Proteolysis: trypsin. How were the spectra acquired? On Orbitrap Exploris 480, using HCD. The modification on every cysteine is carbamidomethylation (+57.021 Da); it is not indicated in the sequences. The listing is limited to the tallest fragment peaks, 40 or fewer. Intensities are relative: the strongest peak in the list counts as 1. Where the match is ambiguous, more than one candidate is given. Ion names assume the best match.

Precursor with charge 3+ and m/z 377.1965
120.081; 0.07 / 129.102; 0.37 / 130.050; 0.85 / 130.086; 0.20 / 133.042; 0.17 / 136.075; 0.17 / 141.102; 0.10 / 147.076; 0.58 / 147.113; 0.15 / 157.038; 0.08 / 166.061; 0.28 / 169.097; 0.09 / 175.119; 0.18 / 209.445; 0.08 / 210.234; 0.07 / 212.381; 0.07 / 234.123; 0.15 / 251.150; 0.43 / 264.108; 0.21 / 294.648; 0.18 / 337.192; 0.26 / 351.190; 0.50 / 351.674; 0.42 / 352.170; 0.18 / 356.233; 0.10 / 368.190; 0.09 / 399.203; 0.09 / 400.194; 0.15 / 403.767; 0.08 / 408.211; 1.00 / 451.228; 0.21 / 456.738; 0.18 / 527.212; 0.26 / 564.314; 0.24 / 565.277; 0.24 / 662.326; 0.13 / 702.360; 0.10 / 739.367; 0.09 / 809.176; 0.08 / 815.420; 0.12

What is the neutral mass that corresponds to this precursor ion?
1128.568 Da [(m/z − 1.00728) × 3].

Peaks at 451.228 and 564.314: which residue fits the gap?
Peak-to-peak difference 113.086; matches leucine or isoleucine (L/I), residue mass 113.084.

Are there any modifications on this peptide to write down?
No, there is none to report.

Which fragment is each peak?
- b7++, 408.211
- y1-NH3, 130.050
- y1, 147.076
- b6++, 351.190
- b2, 251.150
- b5, 564.314
- b4, 451.228
- b8++, 456.738
- y6-NH3, 662.326
- b7, 815.420
- int(PA-CO), 141.102
- int(PA), 169.097
- b7-H2O++, 399.203

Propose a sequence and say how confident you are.
IHAEIHNPAQ
Confidence: 99%
Close rivals: none in contention

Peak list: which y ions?
y1.

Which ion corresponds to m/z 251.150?
You are looking at b2 at m/z 251.150, which corresponds to the first 2 residues (IH), charge 1+.

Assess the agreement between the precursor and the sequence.
Calculation gives m/z 377.1965, hence an error of +0.1 ppm.

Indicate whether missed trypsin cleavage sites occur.
No missed cleavages.